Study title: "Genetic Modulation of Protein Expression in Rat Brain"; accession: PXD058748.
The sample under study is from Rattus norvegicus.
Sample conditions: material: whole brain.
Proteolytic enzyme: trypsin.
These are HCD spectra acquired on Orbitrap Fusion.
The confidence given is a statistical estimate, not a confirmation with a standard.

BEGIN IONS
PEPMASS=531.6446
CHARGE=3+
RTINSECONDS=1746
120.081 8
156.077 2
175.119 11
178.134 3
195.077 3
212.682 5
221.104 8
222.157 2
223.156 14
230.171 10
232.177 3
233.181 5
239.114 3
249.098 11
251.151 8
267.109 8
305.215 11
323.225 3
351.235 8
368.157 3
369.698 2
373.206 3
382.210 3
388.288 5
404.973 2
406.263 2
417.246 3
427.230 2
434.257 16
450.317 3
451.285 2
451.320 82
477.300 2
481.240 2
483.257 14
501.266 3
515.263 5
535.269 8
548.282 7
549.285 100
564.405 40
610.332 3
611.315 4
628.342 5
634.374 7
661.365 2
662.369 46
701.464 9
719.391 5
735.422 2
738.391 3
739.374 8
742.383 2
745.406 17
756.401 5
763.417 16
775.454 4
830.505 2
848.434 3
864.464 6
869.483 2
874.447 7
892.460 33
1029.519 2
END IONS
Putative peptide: [+304.2071]-EDLTEHIK[+304.2071] (0.99)
Modifications: a TMTpro tag on the N-terminus and a TMTpro tag on K8 | Precursor mass error: +3.3 ppm | Neutral mass: 1591.912 Da | Order taken from the database: none
What each peak is:
| m/z | ion |
|---|---|
| 451.320 | y1 +K[+304.2071] |
| 564.405 | y2 +I |
| 701.464 | y3 +H |
| 351.235 | y3(2+) |
| 830.505 | y4 +E |
| 434.257 | b1 +[+304.2071]-E |
| 549.285 | b2 +D |
| 662.369 | b3 +L |
| 763.417 | b4 +T |
| 892.460 | b5 +E |
| 1029.519 | b6 +H |
| 515.263 | b6(2+) |
| 745.406 | b4-H2O |
| 874.447 | b5-H2O |
| 406.263 | a1 |
| 634.374 | a3 |
| 735.422 | a4 |
| 864.464 | a5 |
| 223.156 | int(HI-CO) |
| 239.114 | int(EH-CO) |
| 249.098 | int(EH-H2O) |
| 251.151 | int(HI) |
| 267.109 | int(EH) |
| 368.157 | int(TEH) |
| 481.240 | int(LTEH) |
| 305.215 | tag ion |